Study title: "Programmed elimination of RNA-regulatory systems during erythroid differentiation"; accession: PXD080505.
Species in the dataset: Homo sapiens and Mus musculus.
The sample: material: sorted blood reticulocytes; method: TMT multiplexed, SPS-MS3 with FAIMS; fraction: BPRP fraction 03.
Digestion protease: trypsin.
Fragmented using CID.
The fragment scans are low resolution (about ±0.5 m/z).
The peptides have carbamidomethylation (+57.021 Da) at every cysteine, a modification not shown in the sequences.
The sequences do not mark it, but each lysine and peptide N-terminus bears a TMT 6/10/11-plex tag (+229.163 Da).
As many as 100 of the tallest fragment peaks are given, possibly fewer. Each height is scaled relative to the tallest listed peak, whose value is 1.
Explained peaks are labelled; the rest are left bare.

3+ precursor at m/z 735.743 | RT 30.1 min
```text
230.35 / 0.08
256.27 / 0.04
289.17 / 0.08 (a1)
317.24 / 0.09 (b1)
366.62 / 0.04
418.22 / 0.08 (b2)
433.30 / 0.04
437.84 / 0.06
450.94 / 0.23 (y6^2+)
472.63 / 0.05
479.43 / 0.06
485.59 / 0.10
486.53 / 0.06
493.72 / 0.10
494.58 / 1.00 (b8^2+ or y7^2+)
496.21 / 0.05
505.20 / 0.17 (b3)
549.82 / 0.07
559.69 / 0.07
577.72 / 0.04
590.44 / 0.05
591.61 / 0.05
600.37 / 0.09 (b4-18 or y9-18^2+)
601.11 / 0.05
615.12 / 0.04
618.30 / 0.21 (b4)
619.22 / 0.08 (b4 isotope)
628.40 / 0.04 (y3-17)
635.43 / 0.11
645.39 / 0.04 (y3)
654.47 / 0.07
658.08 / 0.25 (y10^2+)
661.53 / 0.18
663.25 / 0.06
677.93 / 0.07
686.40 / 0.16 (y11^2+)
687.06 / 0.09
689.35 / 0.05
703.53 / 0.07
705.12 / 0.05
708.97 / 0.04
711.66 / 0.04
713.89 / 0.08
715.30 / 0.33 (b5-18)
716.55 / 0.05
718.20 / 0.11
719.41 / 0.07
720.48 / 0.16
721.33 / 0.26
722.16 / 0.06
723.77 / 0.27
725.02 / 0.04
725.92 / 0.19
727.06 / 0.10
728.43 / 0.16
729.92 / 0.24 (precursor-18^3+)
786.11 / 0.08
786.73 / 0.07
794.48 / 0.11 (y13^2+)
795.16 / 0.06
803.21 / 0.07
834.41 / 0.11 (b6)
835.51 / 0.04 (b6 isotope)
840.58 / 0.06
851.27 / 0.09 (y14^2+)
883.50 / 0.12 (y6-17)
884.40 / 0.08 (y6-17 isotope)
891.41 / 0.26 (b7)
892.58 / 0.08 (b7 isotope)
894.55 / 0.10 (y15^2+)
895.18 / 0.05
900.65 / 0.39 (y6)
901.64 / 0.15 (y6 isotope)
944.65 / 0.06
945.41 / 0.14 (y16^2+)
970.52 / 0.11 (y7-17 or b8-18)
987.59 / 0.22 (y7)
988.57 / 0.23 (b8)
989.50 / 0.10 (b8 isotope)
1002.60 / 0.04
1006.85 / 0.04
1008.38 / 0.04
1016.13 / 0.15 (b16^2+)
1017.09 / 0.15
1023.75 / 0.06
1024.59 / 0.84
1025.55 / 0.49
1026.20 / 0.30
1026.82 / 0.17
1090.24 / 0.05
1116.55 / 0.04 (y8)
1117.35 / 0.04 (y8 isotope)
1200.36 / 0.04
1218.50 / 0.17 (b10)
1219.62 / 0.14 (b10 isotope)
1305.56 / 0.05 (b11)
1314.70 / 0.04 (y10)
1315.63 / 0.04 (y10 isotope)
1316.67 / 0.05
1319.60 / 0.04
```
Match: STSIDTGPTESPASLKR
Reliability: 98%
Modified residues: only the fixed ones; Cleavages seen: 12 of 16; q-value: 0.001; Stretches of unproven order: D5-T6, P12-S14, L15-K16